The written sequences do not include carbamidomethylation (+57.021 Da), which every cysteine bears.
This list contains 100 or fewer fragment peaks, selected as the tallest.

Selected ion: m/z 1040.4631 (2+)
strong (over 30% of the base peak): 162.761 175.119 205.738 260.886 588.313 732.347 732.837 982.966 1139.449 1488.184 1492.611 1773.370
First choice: DSGLEDGRESPSFDTPSQR
Assignment confidence: 60%
Observed mass: 2078.912 Da
Peak annotations:
y1 175.119
y5 588.313
y13^2 732.347
y18^2 982.966
b14 1492.611

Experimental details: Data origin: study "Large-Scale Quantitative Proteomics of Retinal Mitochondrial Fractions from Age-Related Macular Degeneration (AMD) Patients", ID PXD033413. Material from Homo sapiens was analysed. Experimental condition: material: retinal pigment epithelium, organelle-enriched fraction; clinical group: no AMD (Minnesota Grading System stage 1). The digest was prepared with trypsin. Data were collected on Orbitrap Fusion Lumos.